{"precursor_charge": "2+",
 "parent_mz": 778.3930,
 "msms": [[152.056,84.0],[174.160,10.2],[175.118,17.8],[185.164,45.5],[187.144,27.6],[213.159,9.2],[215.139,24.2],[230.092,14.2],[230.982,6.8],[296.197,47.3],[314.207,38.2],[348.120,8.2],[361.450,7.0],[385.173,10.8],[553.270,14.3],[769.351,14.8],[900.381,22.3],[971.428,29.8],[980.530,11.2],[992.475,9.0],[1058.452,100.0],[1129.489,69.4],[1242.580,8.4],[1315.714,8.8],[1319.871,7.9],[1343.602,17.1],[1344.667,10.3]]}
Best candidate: VITIASAMTDYSQR, confident, 99%
Modifications: none
Molecular formula: C66H110N18O23S
Theoretical neutral mass: 1554.7712 Da
Error: +0.2 ppm
Cleavages seen: 9 of 13
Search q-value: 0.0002
Source protein: Histone-lysine N-methyltransferase (met-1, A4LBC2)
Protein positions: 891-904
Organism: Caenorhabditis elegans
Precursor neutral mass: 1554.771 Da
Order not shown by the fragments: V1-I2, T9-D10, Y11-Q13
Peak annotations: 175.118 = y(1) +R, 553.270 = y(4) +YSQ, 769.351 = y(6) +TD, 900.381 = y(7) +M, 971.428 = y(8) +A, 1058.452 = y(9) +S, 1129.489 = y(10) +A, 1242.580 = y(11) +I, 213.159 = b(2) +VI, 314.207 = b(3) +T, 296.197 = b(3)-H2O, 185.164 = a(2), 187.144 = int(IT-CO), 215.139 = int(IT), 348.120 = int(MTD)

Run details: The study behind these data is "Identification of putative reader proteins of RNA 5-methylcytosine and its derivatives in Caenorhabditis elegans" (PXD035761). The biological source of the sample is Caenorhabditis elegans. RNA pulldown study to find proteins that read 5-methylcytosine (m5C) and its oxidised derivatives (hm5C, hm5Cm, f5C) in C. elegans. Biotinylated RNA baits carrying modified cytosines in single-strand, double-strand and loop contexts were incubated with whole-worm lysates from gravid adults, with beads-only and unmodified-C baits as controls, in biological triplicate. Sample details: material: whole worm lysate, RNA bait pulldown; time: gravid adult; medium: NGM plates with E. coli HB101. Protein cleavage by trypsin. Mass spectrometer: Q Exactive. The software merged each recognised isotope cluster into one peak at charge 1.